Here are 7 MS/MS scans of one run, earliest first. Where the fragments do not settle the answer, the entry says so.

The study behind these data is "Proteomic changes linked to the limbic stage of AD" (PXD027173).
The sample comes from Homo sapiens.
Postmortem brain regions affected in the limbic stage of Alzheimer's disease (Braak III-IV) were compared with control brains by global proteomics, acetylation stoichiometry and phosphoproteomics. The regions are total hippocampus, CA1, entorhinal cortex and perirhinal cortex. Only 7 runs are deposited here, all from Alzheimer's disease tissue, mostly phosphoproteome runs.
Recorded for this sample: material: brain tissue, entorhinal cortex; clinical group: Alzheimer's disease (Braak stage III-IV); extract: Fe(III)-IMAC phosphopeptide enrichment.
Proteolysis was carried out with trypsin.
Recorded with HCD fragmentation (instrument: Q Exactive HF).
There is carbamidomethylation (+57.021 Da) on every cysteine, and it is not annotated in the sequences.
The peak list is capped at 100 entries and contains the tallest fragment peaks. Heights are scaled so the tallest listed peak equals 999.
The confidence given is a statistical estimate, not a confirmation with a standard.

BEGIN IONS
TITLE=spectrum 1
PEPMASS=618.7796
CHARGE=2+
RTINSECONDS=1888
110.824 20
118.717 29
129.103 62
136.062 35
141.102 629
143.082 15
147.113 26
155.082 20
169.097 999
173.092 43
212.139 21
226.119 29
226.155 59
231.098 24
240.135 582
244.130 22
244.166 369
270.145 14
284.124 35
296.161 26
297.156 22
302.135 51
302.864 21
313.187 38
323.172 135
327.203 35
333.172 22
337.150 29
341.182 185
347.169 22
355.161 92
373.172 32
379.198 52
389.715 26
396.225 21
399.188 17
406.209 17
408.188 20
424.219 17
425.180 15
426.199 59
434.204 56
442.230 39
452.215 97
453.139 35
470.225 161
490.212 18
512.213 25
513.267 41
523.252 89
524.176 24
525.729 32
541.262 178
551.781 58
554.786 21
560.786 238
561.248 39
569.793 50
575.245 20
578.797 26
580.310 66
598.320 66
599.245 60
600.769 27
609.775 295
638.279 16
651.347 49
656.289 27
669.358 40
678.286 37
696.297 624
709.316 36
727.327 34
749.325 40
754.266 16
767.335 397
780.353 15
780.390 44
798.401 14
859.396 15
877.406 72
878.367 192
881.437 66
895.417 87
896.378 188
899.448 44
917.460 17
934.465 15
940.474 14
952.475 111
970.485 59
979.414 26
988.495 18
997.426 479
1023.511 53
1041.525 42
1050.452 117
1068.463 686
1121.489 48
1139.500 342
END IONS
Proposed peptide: PAATEAPSST(+79.97)PK
Match probability: 95%
Assignments:
m/z 147.113: y1 +K
m/z 244.166: y2 +P
m/z 425.180: y3 +T(+79.97)
m/z 512.213: y4 +S
m/z 599.245: y5 +S
m/z 696.297: y6 +P
m/z 767.335: y7 +A
m/z 896.378: y8 +E
m/z 997.426: y9 +T
m/z 1068.463: y10 +A
m/z 1139.500: y11 +A
m/z 169.097: b2 +PA
m/z 240.135: b3 +A
m/z 341.182: b4 +T
m/z 470.225: b5 +E
m/z 541.262: b6 +A
m/z 129.103: y1-H2O
m/z 226.155: y2-H2O
m/z 327.203: y3-H3PO4
m/z 598.320: y6-H3PO4
m/z 678.286: y6-H2O
m/z 669.358: y7-H3PO4
m/z 749.325: y7-H2O
m/z 798.401: y8-H3PO4
m/z 878.367: y8-H2O
m/z 899.448: y9-H3PO4
m/z 979.414: y9-H2O
m/z 490.212: y9-H2O++
m/z 970.485: y10-H3PO4
m/z 1050.452: y10-H2O
m/z 525.729: y10-H2O++
m/z 1041.525: y11-H3PO4
m/z 1121.489: y11-H2O
m/z 561.248: y11-H2O++
m/z 323.172: b4-H2O
m/z 452.215: b5-H2O
m/z 523.252: b6-H2O
m/z 895.417: b10-H3PO4
m/z 141.102: a2
m/z 212.139: a3
m/z 313.187: a4
m/z 442.230: a5
m/z 513.267: a6
m/z 569.793: precursor-H3PO4++
m/z 609.775: precursor-H2O++
m/z 143.082: int AA
m/z 155.082: int AT-H2O
m/z 173.092: int AT
m/z 226.119: int AAT-H2O
m/z 231.098: int TE
m/z 244.130: int AAT
m/z 284.124: int ATE-H2O
m/z 302.135: int ATE
m/z 373.172: int AATE
m/z 399.188: int TEAP
m/z 453.139: int PSST(+79.97)

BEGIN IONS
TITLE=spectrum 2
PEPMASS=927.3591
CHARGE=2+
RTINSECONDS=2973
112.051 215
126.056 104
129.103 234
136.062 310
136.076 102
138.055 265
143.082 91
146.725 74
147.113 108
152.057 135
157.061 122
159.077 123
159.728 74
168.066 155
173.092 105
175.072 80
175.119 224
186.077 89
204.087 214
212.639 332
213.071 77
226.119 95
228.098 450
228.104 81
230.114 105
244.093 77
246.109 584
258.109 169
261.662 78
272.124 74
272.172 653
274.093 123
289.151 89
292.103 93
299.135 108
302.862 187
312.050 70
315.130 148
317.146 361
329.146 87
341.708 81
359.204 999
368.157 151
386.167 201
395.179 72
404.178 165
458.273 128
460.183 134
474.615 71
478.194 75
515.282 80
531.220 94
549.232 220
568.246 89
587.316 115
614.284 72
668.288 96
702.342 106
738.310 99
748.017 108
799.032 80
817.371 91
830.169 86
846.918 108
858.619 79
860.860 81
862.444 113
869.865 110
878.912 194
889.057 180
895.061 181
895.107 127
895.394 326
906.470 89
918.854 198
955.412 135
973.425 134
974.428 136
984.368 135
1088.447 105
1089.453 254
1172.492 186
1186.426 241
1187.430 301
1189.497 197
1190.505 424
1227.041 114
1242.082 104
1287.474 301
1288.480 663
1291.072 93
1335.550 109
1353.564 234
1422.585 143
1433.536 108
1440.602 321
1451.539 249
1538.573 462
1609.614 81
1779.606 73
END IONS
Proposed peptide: SSAASYTDSS(+79.97)DDEVSPR
Match probability: 85%
Other possibilities: SSAASYTDS(+79.97)SDDEVSPR (prob. 10%)
Assignments under the best match:
m/z 175.119: y1 +R
m/z 272.172: y2 +P
m/z 359.204: y3 +S
m/z 458.273: y4 +V
m/z 587.316: y5 +E
m/z 702.342: y6 +D
m/z 817.371: y7 +D
m/z 984.368: y8 +S(+79.97)
m/z 1186.426: y10 +DS
m/z 1287.474: y11 +T
m/z 175.072: b2 +SS
m/z 246.109: b3 +A
m/z 317.146: b4 +A
m/z 404.178: b5 +S
m/z 668.288: b7 +YT
m/z 973.425: y9-H3PO4
m/z 1088.447: y10-H3PO4
m/z 1189.497: y11-H3PO4
m/z 157.061: b2-H2O
m/z 228.098: b3-H2O
m/z 299.135: b4-H2O
m/z 386.167: b5-H2O
m/z 549.232: b6-H2O
m/z 289.151: a4
m/z 918.854: precursor-NH3++
m/z 230.114: int SAA
m/z 136.076: imm(Y)
m/z 974.428: y9-H3PO4 isotope
m/z 1187.430: y10 isotope

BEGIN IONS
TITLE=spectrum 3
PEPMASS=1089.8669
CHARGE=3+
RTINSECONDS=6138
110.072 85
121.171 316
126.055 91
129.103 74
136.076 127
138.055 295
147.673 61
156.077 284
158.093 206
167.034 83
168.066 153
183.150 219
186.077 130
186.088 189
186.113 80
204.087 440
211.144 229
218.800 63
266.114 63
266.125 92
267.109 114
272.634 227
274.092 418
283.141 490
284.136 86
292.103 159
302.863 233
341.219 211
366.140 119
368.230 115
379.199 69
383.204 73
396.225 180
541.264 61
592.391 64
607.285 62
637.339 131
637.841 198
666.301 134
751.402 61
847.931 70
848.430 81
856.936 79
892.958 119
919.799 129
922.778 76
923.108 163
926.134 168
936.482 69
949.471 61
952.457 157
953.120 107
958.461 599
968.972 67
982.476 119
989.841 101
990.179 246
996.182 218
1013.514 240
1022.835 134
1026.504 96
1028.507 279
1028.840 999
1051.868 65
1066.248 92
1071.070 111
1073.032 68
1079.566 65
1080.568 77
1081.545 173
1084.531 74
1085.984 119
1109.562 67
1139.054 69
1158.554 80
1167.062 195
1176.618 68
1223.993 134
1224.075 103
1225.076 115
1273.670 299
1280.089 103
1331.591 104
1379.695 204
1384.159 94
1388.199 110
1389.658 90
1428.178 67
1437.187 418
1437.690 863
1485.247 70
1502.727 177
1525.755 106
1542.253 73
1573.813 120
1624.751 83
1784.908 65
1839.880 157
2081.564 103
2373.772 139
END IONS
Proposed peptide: NAPLPSLQNGPNTPNKPSS(+79.97)PPPPQQFVVQH
Match probability: 70%
Other possibilities: NAPLPSLQNGPNTPNKPS(+79.97)SPPPPQQFVVQH (prob. 15%)
Assignments under the best match:
m/z 156.077: y1 +H
m/z 284.136: y2 +Q
m/z 383.204: y3 +V
m/z 1079.566: y9
m/z 1176.618: y10 +P
m/z 1273.670: y11 +P
m/z 637.339: y11++
m/z 1624.751: y14 +PSS(+79.97)
m/z 982.476: y17++ +PNK
m/z 1167.062: y21++
m/z 1224.075: y22++ +N
m/z 186.088: b2 +NA
m/z 283.141: b3 +P
m/z 396.225: b4 +L
m/z 266.125: y2-H2O
m/z 267.109: y2-NH3
m/z 1158.554: y21-NH3++
m/z 1428.178: y26-NH3++
m/z 266.114: b3-NH3
m/z 158.093: a2
m/z 368.230: a4
m/z 110.072: imm(H)
m/z 637.841: y11++ isotope
m/z 1080.568: y9 isotope

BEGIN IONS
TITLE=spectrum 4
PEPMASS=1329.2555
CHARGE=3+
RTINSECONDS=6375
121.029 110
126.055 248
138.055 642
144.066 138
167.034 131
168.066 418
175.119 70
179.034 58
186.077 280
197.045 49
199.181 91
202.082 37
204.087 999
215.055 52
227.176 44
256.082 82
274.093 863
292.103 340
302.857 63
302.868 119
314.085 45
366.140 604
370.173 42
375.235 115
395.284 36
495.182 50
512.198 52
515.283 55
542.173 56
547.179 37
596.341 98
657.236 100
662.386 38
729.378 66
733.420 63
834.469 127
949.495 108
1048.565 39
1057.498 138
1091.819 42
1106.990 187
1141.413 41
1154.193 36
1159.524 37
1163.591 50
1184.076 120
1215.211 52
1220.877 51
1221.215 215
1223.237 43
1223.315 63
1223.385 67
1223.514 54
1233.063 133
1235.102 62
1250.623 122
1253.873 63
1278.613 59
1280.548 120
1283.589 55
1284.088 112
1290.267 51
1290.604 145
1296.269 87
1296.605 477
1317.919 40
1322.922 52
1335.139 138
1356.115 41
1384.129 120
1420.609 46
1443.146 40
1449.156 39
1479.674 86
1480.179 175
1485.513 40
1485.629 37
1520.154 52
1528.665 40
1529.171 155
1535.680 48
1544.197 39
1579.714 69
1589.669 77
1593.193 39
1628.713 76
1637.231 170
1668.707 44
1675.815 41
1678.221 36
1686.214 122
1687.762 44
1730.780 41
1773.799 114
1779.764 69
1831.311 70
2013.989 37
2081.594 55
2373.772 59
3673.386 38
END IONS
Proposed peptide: LLSNSVDAECEGGSTPRPPEDALS(+79.97)GDSDVDTASTVSLR with an M+1 precursor
Match probability: 65%
Other possibilities: LLSN(+0.98)SVDAECEGGSTPRPPEDALS(+79.97)GDSDVDTASTVSLR (prob. 25%)
Assignments under the best match:
m/z 175.119: y1 +R
m/z 375.235: y3 +SL
m/z 662.386: y6 +STV
m/z 733.420: y7 +A
m/z 834.469: y8 +T
m/z 949.495: y9 +D
m/z 1048.565: y10 +V
m/z 1163.591: y11 +D
m/z 1250.623: y12 +S
m/z 1589.669: y15 +S(+79.97)GD
m/z 1233.063: y23++
m/z 1283.589: y24++ +T
m/z 1384.129: y27++ +GGS
m/z 1528.665: y29++ +CE
m/z 1593.193: y30++ +E
m/z 1628.713: y31++ +A
m/z 1686.214: y32++ +D
m/z 227.176: b2 +LL
m/z 515.283: b5 +SNS
m/z 729.378: b7 +VD
m/z 1773.799: b17
m/z 1675.815: y17-H3PO4
m/z 1057.498: y21-H3PO4++
m/z 1184.076: y23-H3PO4++
m/z 1335.139: y27-H3PO4++
m/z 1479.674: y29-H3PO4++
m/z 1520.154: y29-NH3++
m/z 1544.197: y30-H3PO4++
m/z 1579.714: y31-H3PO4++
m/z 1637.231: y32-H3PO4++
m/z 596.341: b6-H2O
m/z 199.181: a2
m/z 1296.269: precursor-H3PO4+++
m/z 1322.922: precursor-H2O+++
m/z 202.082: int GGS
m/z 1284.088: y24++ isotope
m/z 1296.605: precursor-H3PO4+++ isotope
m/z 1480.179: y29-H3PO4++ isotope
m/z 1529.171: y29++ isotope

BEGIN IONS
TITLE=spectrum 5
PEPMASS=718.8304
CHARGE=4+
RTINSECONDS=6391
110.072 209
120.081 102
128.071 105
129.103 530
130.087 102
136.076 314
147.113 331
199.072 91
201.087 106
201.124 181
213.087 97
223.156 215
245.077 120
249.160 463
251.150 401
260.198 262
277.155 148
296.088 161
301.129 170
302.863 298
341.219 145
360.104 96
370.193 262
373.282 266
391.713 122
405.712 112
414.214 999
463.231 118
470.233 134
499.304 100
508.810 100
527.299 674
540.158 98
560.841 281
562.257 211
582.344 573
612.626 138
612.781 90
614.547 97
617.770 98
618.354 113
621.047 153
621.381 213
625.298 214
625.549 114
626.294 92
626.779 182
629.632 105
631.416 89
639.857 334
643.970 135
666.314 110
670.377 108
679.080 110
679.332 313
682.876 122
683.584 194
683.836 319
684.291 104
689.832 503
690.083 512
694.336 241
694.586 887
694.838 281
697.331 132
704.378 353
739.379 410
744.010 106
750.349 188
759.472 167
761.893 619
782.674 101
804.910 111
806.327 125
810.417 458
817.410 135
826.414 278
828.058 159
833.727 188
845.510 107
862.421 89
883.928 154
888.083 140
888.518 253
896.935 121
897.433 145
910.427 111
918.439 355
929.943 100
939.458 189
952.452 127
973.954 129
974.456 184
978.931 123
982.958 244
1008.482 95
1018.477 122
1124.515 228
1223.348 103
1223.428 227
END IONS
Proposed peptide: IYHLPDAES(+79.97)DEDEDFKEQ(+0.98)TRLLK
Match probability: 90%
Assignments:
m/z 147.113: y1 +K
m/z 260.198: y2 +L
m/z 373.282: y3 +L
m/z 759.472: y6 +Q(+0.98)TR
m/z 888.518: y7 +E
m/z 508.810: y8++ +K
m/z 582.344: y9++ +F
m/z 639.857: y10++ +D
m/z 704.378: y11++ +E
m/z 761.893: y12++ +D
m/z 826.414: y13++ +E
m/z 883.928: y14++ +D
m/z 782.674: y19+++
m/z 277.155: b2 +IY
m/z 414.214: b3 +H
m/z 527.299: b4 +L
m/z 739.379: b6 +PD
m/z 370.193: b6++
m/z 810.417: b7 +A
m/z 405.712: b7++
m/z 939.458: b8 +E
m/z 470.233: b8++
m/z 129.103: y1-H2O
m/z 130.087: y1-NH3
m/z 817.410: y13-H2O++
m/z 918.439: y15-H3PO4++
m/z 982.958: y16-H3PO4++
m/z 1018.477: y17-H3PO4++
m/z 1124.515: y19-H3PO4++
m/z 1008.482: b9-H3PO4
m/z 562.257: b10-H3PO4++
m/z 626.779: b11-H3PO4++
m/z 684.291: b12-H3PO4++
m/z 806.327: b14-H3PO4++
m/z 249.160: a2
m/z 499.304: a4
m/z 694.336: precursor-H3PO4++++
m/z 201.087: int AE
m/z 213.087: int PD
m/z 223.156: int HL-CO
m/z 245.077: int DE
m/z 251.150: int HL
m/z 301.129: int YH
m/z 360.104: int DED
m/z 463.231: int HLPD
m/z 110.072: imm(H)
m/z 120.081: imm(F)
m/z 136.076: imm(Y)

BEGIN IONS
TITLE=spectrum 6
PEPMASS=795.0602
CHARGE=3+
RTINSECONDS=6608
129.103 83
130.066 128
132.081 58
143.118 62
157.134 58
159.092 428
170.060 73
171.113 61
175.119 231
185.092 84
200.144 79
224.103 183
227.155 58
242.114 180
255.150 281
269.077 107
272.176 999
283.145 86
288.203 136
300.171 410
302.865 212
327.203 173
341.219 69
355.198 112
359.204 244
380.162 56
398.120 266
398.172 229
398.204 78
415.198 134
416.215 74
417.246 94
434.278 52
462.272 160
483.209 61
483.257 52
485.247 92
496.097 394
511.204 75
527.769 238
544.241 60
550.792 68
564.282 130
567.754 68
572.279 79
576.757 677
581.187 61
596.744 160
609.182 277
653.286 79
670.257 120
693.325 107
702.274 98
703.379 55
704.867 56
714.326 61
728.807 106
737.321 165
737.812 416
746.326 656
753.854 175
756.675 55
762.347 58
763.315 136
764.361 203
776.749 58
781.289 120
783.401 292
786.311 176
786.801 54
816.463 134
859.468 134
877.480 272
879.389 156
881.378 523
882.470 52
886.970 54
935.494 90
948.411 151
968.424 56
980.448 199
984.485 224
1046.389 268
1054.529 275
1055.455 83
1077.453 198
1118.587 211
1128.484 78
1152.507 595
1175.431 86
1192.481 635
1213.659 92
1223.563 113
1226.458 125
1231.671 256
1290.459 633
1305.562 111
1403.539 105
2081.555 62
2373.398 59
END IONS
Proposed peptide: LASGSPPPGLPSGLPSGLQSGS(+79.97)PSR
Match probability: 80%
Other possibilities: LASGSPPPGLPSGLPSGLQS(+79.97)GSPSR (prob. 10%)
Assignments under the best match:
m/z 175.119: y1 +R
m/z 359.204: y3 +PS
m/z 670.257: y6 +SGS(+79.97)
m/z 968.424: y9 +GLQ
m/z 1055.455: y10 +S
m/z 1152.507: y11 +P
m/z 576.757: y11++
m/z 753.854: y15++
m/z 984.485: y20++
m/z 416.215: b5
m/z 877.480: b10
m/z 1118.587: b13 +PSG
m/z 1231.671: b14 +L
m/z 485.247: y5-H3PO4
m/z 572.279: y6-H3PO4
m/z 781.289: y7-NH3
m/z 1054.529: y11-H3PO4
m/z 527.769: y11-H3PO4++
m/z 567.754: y11-H2O++
m/z 704.867: y15-H3PO4++
m/z 886.970: y19-H3PO4++
m/z 935.494: y20-H3PO4++
m/z 398.204: b5-H2O
m/z 859.468: b10-H2O
m/z 1213.659: b14-H2O
m/z 157.134: a2
m/z 224.103: int GSP-H2O
m/z 242.114: int GSP
m/z 355.198: int GLPS
m/z 462.272: int PPPGL
m/z 483.257: int PSGLQ

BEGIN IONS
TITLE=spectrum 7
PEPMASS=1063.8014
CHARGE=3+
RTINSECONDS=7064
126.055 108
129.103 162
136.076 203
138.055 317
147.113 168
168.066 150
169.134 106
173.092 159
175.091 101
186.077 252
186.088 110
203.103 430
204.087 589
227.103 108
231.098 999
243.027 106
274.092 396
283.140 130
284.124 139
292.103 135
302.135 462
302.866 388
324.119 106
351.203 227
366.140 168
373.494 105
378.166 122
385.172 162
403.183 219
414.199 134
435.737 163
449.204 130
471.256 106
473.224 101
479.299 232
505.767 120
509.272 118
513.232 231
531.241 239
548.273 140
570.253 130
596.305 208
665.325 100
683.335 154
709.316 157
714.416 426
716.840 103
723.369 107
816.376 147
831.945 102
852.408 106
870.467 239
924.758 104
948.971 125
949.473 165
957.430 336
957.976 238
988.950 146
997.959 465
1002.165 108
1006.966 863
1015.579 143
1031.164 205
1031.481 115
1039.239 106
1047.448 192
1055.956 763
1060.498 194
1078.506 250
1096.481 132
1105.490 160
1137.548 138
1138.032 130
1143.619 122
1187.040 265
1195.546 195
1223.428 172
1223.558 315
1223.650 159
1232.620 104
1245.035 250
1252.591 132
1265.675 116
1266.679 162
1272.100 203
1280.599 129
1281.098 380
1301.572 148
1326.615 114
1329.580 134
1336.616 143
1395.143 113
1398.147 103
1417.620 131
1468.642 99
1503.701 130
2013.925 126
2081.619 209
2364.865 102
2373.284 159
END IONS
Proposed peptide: TEATQGLDYVPSAGTIS(+79.97)PTSS(+79.97)LEEDKGFK with an M+1 precursor
Match probability: 40%
Other possibilities: TEATQGLDYVPSAGTIS(+79.97)PTS(+79.97)SLEEDKGFK with an M+1 precursor (prob. 35%); TEATQGLDYVPSAGTIS(+79.97)PT(+79.97)SSLEEDKGFK with an M+1 precursor (prob. 10%)
Assignments under the best match:
m/z 147.113: y1 +K
m/z 351.203: y3 +GF
m/z 479.299: y4 +K
m/z 723.369: y6 +ED
m/z 852.408: y7 +E
m/z 1417.620: y12
m/z 709.316: y12++
m/z 1055.956: y19++
m/z 1105.490: y20++ +V
m/z 1329.580: y24++
m/z 231.098: b2 +TE
m/z 302.135: b3 +A
m/z 403.183: b4 +T
m/z 531.241: b5 +Q
m/z 816.376: b8 +GLD
m/z 1078.506: b10 +YV
m/z 129.103: y1-H2O
m/z 1006.966: y19-H3PO4++
m/z 1047.448: y19-NH3++
m/z 1096.481: y20-H2O++
m/z 1138.032: y21-H3PO4++
m/z 1195.546: y22-H3PO4++
m/z 1280.599: y24-H3PO4++
m/z 1395.143: y26-H3PO4++
m/z 284.124: b3-H2O
m/z 385.172: b4-H2O
m/z 513.232: b5-H2O
m/z 570.253: b6-H2O
m/z 683.335: b7-H2O
m/z 1060.498: b10-H2O
m/z 203.103: a2
m/z 173.092: int AT
m/z 186.088: int QG
m/z 378.166: int DYV
m/z 414.199: int QGLD
m/z 449.204: int GLDY
m/z 136.076: imm(Y)
m/z 1281.098: y24-H3PO4++ isotope